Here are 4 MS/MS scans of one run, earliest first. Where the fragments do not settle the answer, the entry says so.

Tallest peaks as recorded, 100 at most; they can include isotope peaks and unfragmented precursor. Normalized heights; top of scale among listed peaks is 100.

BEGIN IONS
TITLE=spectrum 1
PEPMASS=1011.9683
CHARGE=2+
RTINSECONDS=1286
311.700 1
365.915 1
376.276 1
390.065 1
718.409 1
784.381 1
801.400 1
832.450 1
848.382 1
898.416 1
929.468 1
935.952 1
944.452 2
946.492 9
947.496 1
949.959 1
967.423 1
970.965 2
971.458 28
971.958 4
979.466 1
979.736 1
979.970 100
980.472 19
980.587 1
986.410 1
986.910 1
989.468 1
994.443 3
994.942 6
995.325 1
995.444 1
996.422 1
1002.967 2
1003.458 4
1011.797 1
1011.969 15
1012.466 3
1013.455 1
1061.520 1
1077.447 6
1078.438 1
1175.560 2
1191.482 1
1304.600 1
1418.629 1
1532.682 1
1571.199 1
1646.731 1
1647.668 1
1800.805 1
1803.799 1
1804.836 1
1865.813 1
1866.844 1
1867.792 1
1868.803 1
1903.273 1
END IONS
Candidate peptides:
1) (+229.16)-M(+15.99)NNNENDNNNNNK(+229.16) (prob. 90%)
Explained intensity: 73%
Assigned peaks:
- 376.28: y1
- 718.41: y4
- 784.38: b5-CH4SO
- 832.45: y5
- 848.38: b5
- 929.47: y6-NH3
- 946.49: y6
- 947.50: y6 13C
- 979.97: p-CH4SO 2+
- 980.47: p-CH4SO 2+ 13C
- 1002.97: p-H2O 2+
- 1003.46: p-NH3 2+
- 1011.97: p 2+
- 1012.47: p 2+ 13C
- 1013.46: b7-CH4SO
- 1061.52: y7
- 1077.45: b7
- 1175.56: y8
- 1191.48: b8
- 1304.60: y9
- 1532.68: y11
- 1646.73: y12
- 1647.67: b12

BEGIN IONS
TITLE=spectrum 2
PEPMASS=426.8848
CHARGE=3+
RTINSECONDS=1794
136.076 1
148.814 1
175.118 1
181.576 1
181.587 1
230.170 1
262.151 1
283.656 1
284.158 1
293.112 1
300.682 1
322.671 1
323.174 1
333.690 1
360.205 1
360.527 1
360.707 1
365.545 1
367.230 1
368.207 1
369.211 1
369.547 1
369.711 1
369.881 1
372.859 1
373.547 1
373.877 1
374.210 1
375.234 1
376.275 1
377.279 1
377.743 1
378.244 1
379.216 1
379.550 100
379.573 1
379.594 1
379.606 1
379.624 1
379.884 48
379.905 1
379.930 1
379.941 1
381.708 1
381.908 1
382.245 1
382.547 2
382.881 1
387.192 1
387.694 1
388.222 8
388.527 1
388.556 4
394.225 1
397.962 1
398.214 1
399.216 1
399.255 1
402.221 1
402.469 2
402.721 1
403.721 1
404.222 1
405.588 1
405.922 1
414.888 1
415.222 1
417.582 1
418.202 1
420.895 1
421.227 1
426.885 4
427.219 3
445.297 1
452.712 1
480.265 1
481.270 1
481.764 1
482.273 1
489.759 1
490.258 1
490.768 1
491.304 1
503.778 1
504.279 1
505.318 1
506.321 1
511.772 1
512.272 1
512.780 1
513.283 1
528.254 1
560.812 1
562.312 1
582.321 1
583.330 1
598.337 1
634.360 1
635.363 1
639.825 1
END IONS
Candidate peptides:
1) (+229.16)-S(+79.97)YTSRISR (prob. 50%)
2) (+229.16)-SYTS(+79.97)RISR (prob. 20%)
3) (+229.16)-SYT(+79.97)SRISR (prob. 10%)
4) (+229.16)-SY(+79.97)TSRISR (prob. 5%)
The doubt is over which residue is modified.
Assigned peaks, assuming the first:
- 136.08: immonium Y
- 175.12: y1
- 230.17: intact tag
- 262.15: y2
- 300.68: y5-H2O 2+
- 360.21: y6 2+
- 360.71: y6 2+ 13C
- 375.23: y3
- 394.23: p-H3PO4 3+
- 426.89: p 3+
- 427.22: p 3+ 13C
- 452.71: b5 2+
- 503.78: b7-H3PO4 2+
- 504.28: b7-H3PO4 2+ 13C
- 639.83: p 2+

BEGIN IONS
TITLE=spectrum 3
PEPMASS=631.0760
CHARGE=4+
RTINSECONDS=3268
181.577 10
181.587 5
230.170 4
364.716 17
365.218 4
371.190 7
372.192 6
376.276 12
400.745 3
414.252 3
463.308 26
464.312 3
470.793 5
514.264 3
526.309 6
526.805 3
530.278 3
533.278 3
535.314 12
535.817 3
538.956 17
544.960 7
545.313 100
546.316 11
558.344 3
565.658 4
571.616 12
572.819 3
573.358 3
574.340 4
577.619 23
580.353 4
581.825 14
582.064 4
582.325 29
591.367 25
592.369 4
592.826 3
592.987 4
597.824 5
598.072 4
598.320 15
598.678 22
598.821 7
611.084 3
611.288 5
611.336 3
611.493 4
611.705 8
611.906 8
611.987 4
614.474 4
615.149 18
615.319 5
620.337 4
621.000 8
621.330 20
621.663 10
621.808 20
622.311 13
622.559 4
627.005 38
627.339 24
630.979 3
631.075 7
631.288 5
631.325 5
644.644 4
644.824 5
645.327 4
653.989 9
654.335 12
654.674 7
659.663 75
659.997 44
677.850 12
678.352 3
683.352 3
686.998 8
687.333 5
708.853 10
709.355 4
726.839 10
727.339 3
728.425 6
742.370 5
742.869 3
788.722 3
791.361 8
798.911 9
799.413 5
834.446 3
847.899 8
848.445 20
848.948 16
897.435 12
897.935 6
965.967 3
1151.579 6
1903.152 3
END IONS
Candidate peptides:
1) (+229.16)-LSDVRQNQS(+79.97)DELVHQSK(+229.16) (prob. 99%)
Explained intensity: 51%
Assigned peaks:
- 230.17: intact tag
- 364.72: y4 2+
- 365.22: y4 2+ 13C
- 376.28: y1
- 400.75: b5 2+
- 414.25: y5 2+
- 463.31: y2
- 464.31: y2 13C
- 470.79: y6 2+
- 526.31: y7-H2O 2+
- 535.31: y7 2+
- 535.82: y7 2+ 13C
- 545.31: b3
- 546.32: b3 13C
- 573.36: y3-H2O
- 574.34: y3-NH3
- 591.37: y3
- 592.37: y3 13C
- 592.83: y8 2+
- 620.34: b9-H3PO4 2+
- 631.08: p 4+
- 631.33: p 4+ 13C
- 659.66: y14 3+
- 660.00: y14 3+ 13C
- 677.85: b10-H3PO4 2+
- 678.35: b10-H3PO4 2+ 13C
- 687.00: b15 3+
- 687.33: b15 3+ 13C
- 726.84: b10 2+
- 727.34: b10 2+ 13C
- 728.43: y4
- 742.37: b11-H3PO4 2+
- 742.87: b11-H3PO4 2+ 13C
- 791.36: b11 2+
- 798.91: b12-H3PO4 2+
- 799.41: b12-H3PO4 2+ 13C
- 847.90: b12 2+
- 848.45: b13-H3PO4 2+
- 848.95: b13-H3PO4 2+ 13C
- 897.44: b13 2+
- 897.94: b13 2+ 13C
- 965.97: b14 2+

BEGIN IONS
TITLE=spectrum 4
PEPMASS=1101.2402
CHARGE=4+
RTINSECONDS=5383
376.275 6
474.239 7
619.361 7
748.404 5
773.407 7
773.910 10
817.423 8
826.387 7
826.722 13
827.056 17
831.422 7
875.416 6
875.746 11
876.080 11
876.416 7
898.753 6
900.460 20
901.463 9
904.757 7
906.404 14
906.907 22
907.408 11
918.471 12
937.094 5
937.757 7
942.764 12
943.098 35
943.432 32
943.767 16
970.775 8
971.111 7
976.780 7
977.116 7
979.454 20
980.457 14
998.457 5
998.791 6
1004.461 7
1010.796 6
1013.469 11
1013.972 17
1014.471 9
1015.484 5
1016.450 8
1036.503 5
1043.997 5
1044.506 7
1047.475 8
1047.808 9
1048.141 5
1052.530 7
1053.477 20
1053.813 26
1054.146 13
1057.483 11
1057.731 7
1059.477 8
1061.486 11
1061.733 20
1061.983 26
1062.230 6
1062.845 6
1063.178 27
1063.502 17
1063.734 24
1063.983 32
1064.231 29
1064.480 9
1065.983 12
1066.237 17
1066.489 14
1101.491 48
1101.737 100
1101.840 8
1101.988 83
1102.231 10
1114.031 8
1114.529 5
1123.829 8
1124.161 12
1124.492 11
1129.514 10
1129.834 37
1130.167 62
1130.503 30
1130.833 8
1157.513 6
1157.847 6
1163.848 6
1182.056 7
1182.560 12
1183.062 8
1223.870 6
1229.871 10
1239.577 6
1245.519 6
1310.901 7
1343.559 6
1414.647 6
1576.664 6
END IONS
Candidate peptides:
1) (+229.16)-EDNLYDC(+57.02)SNIRSDTIISHNFSDTTENDTS(+79.97)ENEK(+229.16) (prob. 90%)
2) (+229.16)-EDNLYDC(+57.02)SNIRSDTIISHNFSDTTENDT(+79.97)SENEK(+229.16) (prob. 5%)
The doubt is over which residue is modified.
Explained intensity: 32%
Assigned peaks, assuming the first:
- 376.28: y1
- 474.24: b2
- 619.36: y3
- 748.40: y4
- 817.42: y5-H3PO4
- 826.39: b19 3+
- 826.72: b19 3+ 13C
- 827.06: b19 3+ 13C2
- 875.42: b20 3+
- 875.75: b20 3+ 13C
- 876.08: b20 3+ 13C2
- 876.42: b20 3+ 13C3
- 906.40: b13 2+
- 906.91: b13 2+ 13C
- 907.41: b13 2+ 13C2
- 918.47: y6-H3PO4
- 942.76: b22 3+
- 943.10: b22 3+ 13C
- 943.43: b22 3+ 13C2
- 943.77: b22 3+ 13C3
- 979.45: b6
- 980.46: b6 13C
- 1004.46: b15-H2O 2+
- 1013.47: b15 2+
- 1013.97: b15 2+ 13C
- 1014.47: b15 2+ 13C2
- 1016.45: y6
- 1059.48: y25 3+
- 1061.49: b16-NH3 2+
- 1061.98: b16-NH3 2+ 13C
- 1129.51: b27 3+
- 1182.06: b18 2+
- 1182.56: b18 2+ 13C
- 1183.06: b18 2+ 13C2
- 1245.52: y8
- 1576.66: y11

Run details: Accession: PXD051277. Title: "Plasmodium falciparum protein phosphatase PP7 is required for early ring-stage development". organism=Plasmodium falciparum 3D7. Experimental condition: strain: 3D7 DiCre PP7-HA:loxP; material: schizonts (saponin-lysed parasite pellet); medium: RPMI 1640 with Albumax II in human erythrocytes; extract: SMOAC phosphopeptide enrichment, basic reversed-phase fractionation; tmt channels: vehicle (DMSO) vs rapamycin-induced PP7 disruption, 5 each; fraction: fraction 4. Protein cleavage by trypsin. Instrument used: Orbitrap Eclipse. Fragmentation used: CID.